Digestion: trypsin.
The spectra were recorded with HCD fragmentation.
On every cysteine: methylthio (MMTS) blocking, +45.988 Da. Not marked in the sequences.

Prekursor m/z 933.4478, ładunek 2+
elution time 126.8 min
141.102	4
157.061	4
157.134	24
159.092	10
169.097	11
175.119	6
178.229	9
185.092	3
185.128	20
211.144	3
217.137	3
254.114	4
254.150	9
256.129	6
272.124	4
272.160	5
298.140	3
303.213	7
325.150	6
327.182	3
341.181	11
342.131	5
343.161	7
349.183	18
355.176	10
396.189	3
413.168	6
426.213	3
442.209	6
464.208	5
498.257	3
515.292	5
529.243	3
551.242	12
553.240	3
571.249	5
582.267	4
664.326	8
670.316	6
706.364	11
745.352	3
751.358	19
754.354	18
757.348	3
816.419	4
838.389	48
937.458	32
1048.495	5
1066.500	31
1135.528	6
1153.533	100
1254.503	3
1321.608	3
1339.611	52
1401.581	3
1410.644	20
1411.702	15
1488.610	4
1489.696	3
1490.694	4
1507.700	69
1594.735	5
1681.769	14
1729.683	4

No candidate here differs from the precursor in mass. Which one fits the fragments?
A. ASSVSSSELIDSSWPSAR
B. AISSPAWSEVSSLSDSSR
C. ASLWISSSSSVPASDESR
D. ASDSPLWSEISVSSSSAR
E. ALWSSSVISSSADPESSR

Select B (AISSPAWSEVSSLSDSSR). The number of matched b and y ions is 1 for A, 19 for B, 3 for C, 2 for D and 6 for E.

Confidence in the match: 99%
Ion assignments:
y1: 175.12
y3: 349.18
y4: 464.21
y5: 551.24
y6: 664.33
y7: 751.36
y8: 838.39
y9: 937.46
y10: 1066.50
y11: 1153.53
y12: 1339.61
y12^2: 670.32
y13: 1410.64
y14: 1507.70
y14^2: 754.35
y15: 1594.74
y16: 1681.77
b2: 185.13
b3: 272.16
y10-H2O: 1048.50
y11-H2O: 1135.53
y12-H2O: 1321.61
y14-H2O: 1489.70
y14-H2O^2: 745.35
b3-H2O: 254.15
b4-H2O: 341.18
a2: 157.13
internal-PA-CO: 141.10
internal-PA: 169.10
internal-SP: 185.09
internal-SSP-H2O: 254.11
internal-SPA: 256.13
internal-SSP: 272.12
internal-SSPA: 343.16
internal-PAW: 355.18
internal-SPAW: 442.21
internal-PAWSE: 571.25
imm W: 159.09
y14-H2O isotope: 1490.69